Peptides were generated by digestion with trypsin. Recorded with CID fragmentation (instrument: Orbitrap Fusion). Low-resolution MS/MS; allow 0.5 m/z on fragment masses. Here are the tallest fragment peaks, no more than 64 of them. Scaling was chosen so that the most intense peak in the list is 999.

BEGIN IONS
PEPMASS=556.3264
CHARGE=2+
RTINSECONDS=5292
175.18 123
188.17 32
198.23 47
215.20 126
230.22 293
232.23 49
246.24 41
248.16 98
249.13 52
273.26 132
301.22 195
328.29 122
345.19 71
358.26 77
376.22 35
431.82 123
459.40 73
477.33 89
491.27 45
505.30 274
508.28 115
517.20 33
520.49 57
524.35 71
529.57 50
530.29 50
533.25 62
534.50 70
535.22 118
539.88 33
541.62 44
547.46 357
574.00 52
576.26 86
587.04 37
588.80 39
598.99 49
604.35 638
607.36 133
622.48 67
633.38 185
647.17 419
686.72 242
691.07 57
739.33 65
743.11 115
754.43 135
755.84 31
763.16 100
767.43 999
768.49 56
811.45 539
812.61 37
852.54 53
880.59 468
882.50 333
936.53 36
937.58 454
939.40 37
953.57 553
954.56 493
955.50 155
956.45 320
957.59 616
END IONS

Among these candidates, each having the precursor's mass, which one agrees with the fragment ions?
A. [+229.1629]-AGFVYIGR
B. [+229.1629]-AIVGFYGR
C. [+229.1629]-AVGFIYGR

Select A ([+229.1629]-AGFVYIGR). Count of matched b and y ions: 14 for A, 7 for B and 9 for C.

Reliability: 0.99
Marked peaks: y1 (175.18) | y2-NH3 (215.20) | y2 (232.23) | a1 (273.26) | b1 (301.22) | y3-NH3 (328.29) | y3 (345.19) | b2 (358.26) | a3 (477.33) | y4-NH3 (491.27) | b3 (505.30) | y4 (508.28) | precursor-H2O++ (547.46) | b4 (604.35) | y5 (607.36) | y6 (754.43) | b5 (767.43) | b5 iso1 (768.49) | y7 (811.45) | y7 iso1 (812.61) | a6 (852.54) | b6 (880.59) | b7 (937.58)